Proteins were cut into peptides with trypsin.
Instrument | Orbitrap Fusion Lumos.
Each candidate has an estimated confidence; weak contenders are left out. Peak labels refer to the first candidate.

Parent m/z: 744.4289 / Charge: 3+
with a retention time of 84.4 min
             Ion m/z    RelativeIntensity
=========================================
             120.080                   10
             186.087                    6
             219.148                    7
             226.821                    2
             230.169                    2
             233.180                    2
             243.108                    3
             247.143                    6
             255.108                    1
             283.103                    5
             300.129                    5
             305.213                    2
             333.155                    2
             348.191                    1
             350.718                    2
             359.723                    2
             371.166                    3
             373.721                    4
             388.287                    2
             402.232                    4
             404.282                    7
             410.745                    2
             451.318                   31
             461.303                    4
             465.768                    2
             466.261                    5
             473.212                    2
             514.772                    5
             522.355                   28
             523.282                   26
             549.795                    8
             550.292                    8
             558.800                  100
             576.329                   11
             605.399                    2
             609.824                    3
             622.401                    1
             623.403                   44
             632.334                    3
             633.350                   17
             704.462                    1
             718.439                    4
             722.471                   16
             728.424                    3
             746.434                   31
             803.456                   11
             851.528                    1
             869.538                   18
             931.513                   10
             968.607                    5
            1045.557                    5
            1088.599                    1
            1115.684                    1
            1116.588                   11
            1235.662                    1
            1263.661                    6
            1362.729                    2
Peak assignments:
immonium F: 120.080
internal GQ: 186.087
internal FV-CO: 219.148
internal QN: 243.108
internal FV: 247.143
internal GQN: 300.129
tag ion: 305.213
internal NAF: 333.155
internal FVT: 348.191
internal GQNA: 371.166
b1: 404.282
y1: 451.318
b2: 461.303
y2: 522.355
b3: 576.329
y3: 623.403
b4: 633.350
y4-H2O: 704.462
a5: 718.439
y4: 722.471
b5-H2O: 728.424
b5: 746.434
b6: 803.456
y5-H2O: 851.528
y5: 869.538
b7: 931.513
y6: 968.607
b8: 1045.557
a9: 1088.599
y7: 1115.684
b9: 1116.588
a10: 1235.662
b10: 1263.661
b11: 1362.729
Top candidate: [TMTpro]-VGN[Deamidated]GIGQNAFVFVTAK[TMTpro] (prob. 0.99)
PTMs: a TMTpro tag on the N-terminus, deamidation on N3 and a TMTpro tag on K16; Monoisotopic mass: 2230.2607 Da; Error: +1.9 ppm; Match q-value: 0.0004; From protein: Molybdopterin oxidoreductase, iron-sulfur binding subunit (hmoA, Q6MML9); Protein positions: 698-713; Species: Bdellovibrio bacteriovorus; Measured neutral mass: 2230.265 Da